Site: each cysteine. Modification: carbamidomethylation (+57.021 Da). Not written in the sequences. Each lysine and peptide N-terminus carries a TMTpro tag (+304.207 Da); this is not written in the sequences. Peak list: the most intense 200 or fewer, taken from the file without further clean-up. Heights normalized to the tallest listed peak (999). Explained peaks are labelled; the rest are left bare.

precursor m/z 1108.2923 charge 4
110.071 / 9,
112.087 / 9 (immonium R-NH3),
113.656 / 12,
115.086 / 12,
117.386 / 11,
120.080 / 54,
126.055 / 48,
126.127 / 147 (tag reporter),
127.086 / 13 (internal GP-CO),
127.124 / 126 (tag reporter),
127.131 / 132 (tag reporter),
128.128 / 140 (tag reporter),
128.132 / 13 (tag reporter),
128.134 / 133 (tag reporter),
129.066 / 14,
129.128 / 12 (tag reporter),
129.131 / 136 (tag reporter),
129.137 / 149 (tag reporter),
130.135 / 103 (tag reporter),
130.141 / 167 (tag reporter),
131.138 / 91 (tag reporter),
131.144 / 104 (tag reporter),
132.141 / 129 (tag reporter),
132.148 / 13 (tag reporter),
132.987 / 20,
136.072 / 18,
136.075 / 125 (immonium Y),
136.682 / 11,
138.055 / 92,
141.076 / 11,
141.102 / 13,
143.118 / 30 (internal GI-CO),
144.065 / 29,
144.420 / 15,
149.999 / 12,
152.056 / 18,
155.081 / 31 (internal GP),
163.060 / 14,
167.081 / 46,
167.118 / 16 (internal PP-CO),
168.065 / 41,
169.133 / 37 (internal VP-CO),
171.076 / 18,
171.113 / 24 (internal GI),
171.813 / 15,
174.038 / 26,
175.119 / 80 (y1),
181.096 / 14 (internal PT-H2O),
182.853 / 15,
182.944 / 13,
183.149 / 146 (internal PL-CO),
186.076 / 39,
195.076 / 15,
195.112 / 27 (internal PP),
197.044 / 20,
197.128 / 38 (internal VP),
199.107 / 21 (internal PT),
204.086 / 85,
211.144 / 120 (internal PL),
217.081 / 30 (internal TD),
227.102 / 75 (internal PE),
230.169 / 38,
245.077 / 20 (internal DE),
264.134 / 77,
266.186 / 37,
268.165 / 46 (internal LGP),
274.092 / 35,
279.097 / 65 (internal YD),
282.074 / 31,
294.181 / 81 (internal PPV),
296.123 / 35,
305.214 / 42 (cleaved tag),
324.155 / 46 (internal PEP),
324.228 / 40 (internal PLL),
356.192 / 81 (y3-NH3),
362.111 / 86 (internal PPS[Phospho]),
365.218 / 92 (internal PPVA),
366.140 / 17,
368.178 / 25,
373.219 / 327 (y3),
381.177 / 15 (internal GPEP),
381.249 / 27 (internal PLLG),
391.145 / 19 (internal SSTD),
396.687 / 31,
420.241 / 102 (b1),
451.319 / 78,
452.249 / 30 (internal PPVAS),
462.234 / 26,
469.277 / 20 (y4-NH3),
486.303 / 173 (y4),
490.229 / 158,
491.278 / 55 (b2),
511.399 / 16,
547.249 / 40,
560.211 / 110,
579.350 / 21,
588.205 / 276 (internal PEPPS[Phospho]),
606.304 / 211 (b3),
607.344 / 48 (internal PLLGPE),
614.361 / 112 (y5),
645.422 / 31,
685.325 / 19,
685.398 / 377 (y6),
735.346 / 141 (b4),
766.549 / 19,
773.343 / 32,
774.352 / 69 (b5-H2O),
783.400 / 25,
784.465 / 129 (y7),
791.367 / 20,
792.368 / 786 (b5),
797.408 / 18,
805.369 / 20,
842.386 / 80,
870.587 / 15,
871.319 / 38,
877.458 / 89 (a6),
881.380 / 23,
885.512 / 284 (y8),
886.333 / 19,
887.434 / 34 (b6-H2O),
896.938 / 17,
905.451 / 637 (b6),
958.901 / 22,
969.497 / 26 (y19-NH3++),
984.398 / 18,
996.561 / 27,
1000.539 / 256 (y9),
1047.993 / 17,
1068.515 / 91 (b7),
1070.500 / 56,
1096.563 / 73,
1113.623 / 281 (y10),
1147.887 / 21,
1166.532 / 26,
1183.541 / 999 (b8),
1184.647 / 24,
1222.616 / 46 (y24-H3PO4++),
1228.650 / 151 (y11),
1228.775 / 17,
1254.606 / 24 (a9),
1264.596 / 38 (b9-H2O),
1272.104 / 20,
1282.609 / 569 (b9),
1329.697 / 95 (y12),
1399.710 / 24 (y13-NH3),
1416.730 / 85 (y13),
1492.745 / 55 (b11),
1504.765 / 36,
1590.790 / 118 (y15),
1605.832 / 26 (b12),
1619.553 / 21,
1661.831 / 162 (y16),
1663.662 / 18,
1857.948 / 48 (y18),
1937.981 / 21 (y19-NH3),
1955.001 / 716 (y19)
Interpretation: DADEGIYDVPLLGPEPPS[Phospho]PEPPVASSSTDLDTVAQLPTR
P(correct): 99%
Formula: C185[13C]7H303N44[15N]2O71P
Precursor mass error: -0.6 ppm
Matched intensity: 83%

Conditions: Sample origin: Mus musculus. Cell lysis in SDS/TEAB, S-trap trypsin digestion, TMTpro labelling, basic pH fractionation into 12 concatenated fractions; part analysed as total proteome, rest Fe-NTA phosphopeptide enriched; nanoLC C18 120 min gradient, Orbitrap Eclipse DDA. Sample details: material: chondrocytes; extract: phosphopeptide enriched (Fe-NTA); fraction: 10. Digested with trypsin.